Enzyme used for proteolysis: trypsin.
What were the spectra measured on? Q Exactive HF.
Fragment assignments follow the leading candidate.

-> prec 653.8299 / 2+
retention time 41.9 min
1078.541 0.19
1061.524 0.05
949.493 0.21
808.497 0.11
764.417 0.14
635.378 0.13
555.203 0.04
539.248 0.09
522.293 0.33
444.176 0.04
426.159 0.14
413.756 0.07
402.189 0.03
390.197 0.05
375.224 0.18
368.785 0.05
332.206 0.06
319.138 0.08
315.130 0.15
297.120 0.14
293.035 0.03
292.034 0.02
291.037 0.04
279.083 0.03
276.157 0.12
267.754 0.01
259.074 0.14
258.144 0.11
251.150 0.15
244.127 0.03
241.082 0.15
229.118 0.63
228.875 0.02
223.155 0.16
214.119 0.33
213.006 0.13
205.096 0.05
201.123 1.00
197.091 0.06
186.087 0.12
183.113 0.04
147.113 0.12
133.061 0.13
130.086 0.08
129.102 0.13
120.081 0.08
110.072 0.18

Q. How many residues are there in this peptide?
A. Residues: 11.

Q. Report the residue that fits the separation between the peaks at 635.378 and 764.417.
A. Subtraction gives 129.039, which matches the residue mass of glutamate (E) (129.043).

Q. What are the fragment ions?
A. 201.123 -> a2+, 229.118 -> b2+, 522.293 -> y4+, 949.493 -> y8+, 1078.541 -> y9+, 375.224 -> y3+, 315.130 -> internal EGQ, 297.120 -> internal EGQ-H2O, 764.417 -> y6+, 635.378 -> y5+, 129.102 -> y1-H2O+, 276.157 -> y2+, 147.113 -> y1+, 186.087 -> internal GQ, 258.144 -> y2-H2O+, 130.086 -> y1-NH3+, 120.081 -> immonium F, 1061.524 -> y9-NH3+, 444.176 -> internal EEGQ

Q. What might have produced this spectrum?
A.
- VEEGQEIFVEK: 99%

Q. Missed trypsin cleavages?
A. No.

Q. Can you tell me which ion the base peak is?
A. The m/z 201.123 peak is a2+, meaning the first 2 residues (VE), charge 1+, minus CO.

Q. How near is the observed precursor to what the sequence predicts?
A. With a calculated m/z of 653.8299, the error comes to 0.0 ppm.

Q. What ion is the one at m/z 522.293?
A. m/z 522.293 is due to y4+, that is, the last 4 residues (FVEK), charge 1+.